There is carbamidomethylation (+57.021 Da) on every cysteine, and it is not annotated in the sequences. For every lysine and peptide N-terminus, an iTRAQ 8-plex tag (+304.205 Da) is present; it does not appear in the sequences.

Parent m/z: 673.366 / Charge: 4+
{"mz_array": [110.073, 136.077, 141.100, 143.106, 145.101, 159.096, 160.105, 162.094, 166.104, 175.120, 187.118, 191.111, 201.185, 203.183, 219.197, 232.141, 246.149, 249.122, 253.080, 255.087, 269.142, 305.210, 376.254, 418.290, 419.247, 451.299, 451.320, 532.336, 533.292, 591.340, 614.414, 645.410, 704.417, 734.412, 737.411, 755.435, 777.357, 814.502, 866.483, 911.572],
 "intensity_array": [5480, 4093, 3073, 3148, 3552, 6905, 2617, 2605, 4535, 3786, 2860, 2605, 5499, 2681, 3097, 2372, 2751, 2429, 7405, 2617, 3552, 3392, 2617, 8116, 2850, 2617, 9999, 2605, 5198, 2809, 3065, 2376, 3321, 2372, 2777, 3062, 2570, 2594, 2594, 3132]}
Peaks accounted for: 376.254 = b1, 451.320 = y1, 591.340 = b4, 704.417 = b5
First choice: AGASLFGIADLNM[Oxidation]LSEESLK
Confidence in the match: tentative, 60%
Observed mass: 2689.435 Da

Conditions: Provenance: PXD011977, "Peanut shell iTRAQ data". The sample originates from Arachis hypogaea. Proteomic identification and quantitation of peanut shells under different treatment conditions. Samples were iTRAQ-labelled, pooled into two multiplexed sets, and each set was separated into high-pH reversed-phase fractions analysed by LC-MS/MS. Sample conditions: run type: fraction series; material: shell; extract: high-pH reversed-phase peptide fraction; itraq channels: mixed treatment conditions. The proteins were cleaved with trypsin. Data acquired on TripleTOF 5600.